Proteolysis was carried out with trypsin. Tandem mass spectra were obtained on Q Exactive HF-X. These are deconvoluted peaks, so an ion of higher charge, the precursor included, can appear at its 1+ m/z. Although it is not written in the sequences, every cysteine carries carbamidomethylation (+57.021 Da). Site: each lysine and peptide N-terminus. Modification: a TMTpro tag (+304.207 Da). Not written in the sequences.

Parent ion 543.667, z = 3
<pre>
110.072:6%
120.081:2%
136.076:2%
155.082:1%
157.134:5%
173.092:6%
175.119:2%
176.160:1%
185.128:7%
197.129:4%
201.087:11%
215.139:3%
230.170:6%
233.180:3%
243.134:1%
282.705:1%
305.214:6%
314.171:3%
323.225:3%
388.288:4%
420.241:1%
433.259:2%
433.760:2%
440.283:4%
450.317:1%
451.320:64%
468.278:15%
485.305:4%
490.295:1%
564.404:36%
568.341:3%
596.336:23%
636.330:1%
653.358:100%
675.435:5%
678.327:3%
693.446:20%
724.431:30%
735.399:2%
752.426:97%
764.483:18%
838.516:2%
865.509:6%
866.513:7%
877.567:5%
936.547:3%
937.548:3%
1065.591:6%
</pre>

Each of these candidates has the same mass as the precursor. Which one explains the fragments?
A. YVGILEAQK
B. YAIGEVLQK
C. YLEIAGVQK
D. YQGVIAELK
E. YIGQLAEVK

(D)
b and y ions matched: 2 for A, 3 for B, 2 for C, 13 for D and 2 for E.

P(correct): 0.99
Annotated peaks: y1 (451.320), y2 (564.404), y2^2+ (282.705), y3 (693.446), y4 (764.483), y5 (877.567), b1 (468.278), b2 (596.336), b3 (653.358), b4 (752.426), b5 (865.509), b6 (936.547), b7 (1065.591), y3-18 (675.435), b3-17 (636.330), b4-17 (735.399), a1 (440.283), a2 (568.341), a4 (724.431), internal IA-28 (157.134), internal AE-28 (173.092), internal IA (185.128), internal AE (201.087), internal EL-28 (215.139), internal EL (243.134), internal IAE (314.171), Imm-Y (136.076), cleaved tag (305.214), b6 isotope (937.548)